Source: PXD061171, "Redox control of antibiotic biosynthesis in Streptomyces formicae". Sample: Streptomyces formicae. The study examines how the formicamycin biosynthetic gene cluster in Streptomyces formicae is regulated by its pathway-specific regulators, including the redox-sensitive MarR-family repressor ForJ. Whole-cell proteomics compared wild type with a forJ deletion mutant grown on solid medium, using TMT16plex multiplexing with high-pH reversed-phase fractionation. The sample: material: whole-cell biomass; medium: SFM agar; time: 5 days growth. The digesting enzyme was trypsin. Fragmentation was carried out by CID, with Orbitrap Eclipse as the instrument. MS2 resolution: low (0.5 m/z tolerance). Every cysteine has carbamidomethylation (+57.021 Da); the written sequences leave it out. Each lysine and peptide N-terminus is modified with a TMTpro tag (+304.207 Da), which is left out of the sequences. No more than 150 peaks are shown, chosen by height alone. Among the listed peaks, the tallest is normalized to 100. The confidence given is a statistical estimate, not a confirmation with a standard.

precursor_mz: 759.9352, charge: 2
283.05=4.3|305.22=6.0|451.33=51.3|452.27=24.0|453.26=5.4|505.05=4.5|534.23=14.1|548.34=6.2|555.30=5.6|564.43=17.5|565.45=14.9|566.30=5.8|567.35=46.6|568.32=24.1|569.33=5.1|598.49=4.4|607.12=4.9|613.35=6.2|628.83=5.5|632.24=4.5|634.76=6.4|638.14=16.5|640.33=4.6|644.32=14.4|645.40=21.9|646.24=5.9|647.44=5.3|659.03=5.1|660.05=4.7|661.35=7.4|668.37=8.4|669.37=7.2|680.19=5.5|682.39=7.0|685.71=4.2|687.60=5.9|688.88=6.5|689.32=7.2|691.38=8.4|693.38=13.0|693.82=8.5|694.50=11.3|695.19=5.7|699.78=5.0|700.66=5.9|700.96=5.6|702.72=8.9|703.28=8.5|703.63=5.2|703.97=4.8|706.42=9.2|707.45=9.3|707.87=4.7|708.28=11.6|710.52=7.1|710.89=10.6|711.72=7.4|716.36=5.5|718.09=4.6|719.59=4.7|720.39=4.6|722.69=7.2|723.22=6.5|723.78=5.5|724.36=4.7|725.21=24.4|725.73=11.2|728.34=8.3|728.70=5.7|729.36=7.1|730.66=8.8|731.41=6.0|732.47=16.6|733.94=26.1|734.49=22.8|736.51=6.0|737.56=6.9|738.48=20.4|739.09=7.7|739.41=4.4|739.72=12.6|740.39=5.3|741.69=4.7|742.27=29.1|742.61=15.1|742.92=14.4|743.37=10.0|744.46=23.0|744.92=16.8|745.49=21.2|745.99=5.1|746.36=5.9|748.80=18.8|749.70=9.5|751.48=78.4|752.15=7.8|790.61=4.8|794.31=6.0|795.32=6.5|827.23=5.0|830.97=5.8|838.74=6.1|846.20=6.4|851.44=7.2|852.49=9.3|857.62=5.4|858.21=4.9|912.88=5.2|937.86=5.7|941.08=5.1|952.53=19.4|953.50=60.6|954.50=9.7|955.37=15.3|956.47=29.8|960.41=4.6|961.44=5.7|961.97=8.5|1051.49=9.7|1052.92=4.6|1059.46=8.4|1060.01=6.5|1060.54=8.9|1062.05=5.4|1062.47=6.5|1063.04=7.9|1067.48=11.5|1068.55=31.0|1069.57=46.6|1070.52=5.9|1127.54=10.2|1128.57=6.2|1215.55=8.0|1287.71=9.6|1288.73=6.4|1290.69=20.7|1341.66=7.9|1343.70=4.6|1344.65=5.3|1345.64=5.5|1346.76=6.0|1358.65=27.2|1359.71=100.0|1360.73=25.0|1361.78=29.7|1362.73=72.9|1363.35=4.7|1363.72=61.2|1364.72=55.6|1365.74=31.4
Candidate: FDTGTEIK (prob. 99%)
Monoisotopic mass: 1517.8587 Da | Mass error: -1.8 ppm | Bonds covered: 6 of 7 | Source protein: Enoyl-CoA hydratase [isoleucine degradation] (KY5_7098, A0A291QKS7) | Location: 86-93 | Protein's organism: Streptomyces formicae | Neutral mass: 1517.856 Da | Cleavage: one end was not made by the enzyme | Order not shown by the fragments: G4-T5
Peak labels: y1 = 451.33, b2 = 567.35, b7 = 1068.55, b1 = 452.27, y6 = 952.53, y2 = 564.43, b6 = 955.37, y3 = 693.38, y7 = 1067.48, b4-H2O = 707.45, b3 = 668.37, y5 = 851.44, b1 iso1 = 453.26, a3 = 640.33